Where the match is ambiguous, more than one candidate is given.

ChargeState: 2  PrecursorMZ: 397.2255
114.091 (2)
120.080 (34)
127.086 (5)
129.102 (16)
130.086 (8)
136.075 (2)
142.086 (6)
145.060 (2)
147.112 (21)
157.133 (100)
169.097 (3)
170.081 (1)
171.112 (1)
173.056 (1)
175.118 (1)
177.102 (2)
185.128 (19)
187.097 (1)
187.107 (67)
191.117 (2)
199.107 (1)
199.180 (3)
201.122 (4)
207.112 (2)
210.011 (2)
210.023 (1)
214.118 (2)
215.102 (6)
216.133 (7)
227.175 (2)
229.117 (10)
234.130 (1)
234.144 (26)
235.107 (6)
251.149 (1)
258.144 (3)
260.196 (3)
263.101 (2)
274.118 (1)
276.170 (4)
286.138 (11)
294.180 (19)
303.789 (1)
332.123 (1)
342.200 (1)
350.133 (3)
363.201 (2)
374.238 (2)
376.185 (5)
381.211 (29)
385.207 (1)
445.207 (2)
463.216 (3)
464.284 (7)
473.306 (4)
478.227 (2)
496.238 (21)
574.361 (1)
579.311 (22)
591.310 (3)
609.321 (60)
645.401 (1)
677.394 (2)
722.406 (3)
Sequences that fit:
- ALIDSFK: 99%
Modifications: none; Precursor error: -2.1 ppm; Intensity explained: 64%; Cleavages seen: 6 of 6; Protein: Vesicular inhibitory amino acid transporter-like (LOC116302869, A0A6P8IMQ4); Position in protein: 494-500; Neutral mass: 792.436 Da; Order taken from the database: none
Fragment matches: imm(F) = 120.08 | y1-H2O = 129.10 | y1-NH3 = 130.09 | y1 = 147.11 | a2 = 157.13 | b2 = 185.13 | int. LI-CO = 199.18 | int. ID-CO = 201.12 | int. SF-CO = 207.11 | int. LI = 227.18 | int. ID = 229.12 | int. SF = 235.11 | y2-H2O = 276.17 | y2 = 294.18 | int. DSF-H2O = 332.12 | int. LID = 342.20 | int. DSF = 350.13 | y3-H2O = 363.20 | y3 = 381.21 | int. IDSF = 463.22 | y4-H2O = 478.23 | y4 = 496.24 | y5-H2O = 591.31 | y5 = 609.32 | y6 = 722.41

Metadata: Material from Actinia fragacea was analysed. Conditions of this sample: extract: SDT buffer protein extract, trypsin digest. Digestion of the proteins employed trypsin. These are HCD spectra acquired on Q Exactive HF.